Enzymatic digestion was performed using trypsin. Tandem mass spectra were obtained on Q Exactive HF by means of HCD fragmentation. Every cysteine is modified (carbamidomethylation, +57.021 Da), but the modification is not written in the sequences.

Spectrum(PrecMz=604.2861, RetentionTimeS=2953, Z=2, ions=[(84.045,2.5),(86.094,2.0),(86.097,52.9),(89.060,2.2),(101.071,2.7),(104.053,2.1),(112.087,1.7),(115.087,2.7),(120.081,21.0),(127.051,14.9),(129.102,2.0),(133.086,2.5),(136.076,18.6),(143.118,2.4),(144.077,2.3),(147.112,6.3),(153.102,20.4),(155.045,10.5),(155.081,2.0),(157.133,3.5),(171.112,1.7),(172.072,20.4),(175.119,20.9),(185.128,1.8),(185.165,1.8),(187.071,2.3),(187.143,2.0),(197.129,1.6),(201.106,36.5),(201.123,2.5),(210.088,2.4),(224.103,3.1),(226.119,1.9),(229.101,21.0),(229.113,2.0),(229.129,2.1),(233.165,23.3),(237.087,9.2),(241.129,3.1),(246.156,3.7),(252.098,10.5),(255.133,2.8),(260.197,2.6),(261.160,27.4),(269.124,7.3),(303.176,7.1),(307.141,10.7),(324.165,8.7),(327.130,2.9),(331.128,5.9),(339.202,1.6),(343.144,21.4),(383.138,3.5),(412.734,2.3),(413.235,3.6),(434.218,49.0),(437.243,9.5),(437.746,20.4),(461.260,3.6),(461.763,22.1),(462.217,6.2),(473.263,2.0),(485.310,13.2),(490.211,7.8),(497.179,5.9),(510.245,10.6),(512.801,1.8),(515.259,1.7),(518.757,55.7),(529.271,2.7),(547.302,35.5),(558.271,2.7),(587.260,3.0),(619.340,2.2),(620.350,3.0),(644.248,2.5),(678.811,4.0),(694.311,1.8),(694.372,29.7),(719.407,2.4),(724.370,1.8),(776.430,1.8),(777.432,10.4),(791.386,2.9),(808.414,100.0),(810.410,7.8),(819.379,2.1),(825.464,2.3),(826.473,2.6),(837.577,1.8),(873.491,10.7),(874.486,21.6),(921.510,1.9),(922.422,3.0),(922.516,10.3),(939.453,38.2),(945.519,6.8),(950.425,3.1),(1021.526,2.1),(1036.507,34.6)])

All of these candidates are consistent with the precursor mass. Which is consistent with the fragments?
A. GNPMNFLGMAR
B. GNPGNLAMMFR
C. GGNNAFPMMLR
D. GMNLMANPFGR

A.

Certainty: fairly high
Annotated peaks: 86.097 (Imm-L/I) | 104.053 (Imm-M) | 112.087 (Imm-R-NH3) | 120.081 (Imm-F) | 143.118 (int. LG-CO) | 144.077 (a2) | 155.045 (b2-NH3) | 171.112 (int. LG) | 172.072 (b2) | 175.119 (y1) | 201.106 (int. PM-CO) | 229.101 (int. PM) | 229.129 (y2-NH3) | 233.165 (int. FL-CO) | 241.129 (a3) | 246.156 (y2) | 252.098 (b3-NH3) | 261.160 (int. FL) | 269.124 (b3) | 343.144 (int. NPM) | 383.138 (b4-NH3) | 434.218 (y4) | 490.211 (int. PMNF) | 497.179 (b5-NH3) | 510.245 (y9-NH3++) | 518.757 (y9++) | 547.302 (y5) | 644.248 (b6-NH3) | 694.372 (y6) | 791.386 (y7-NH3) | 808.414 (y7) | 922.422 (y8-NH3) | 939.453 (y8) | 1036.507 (y9)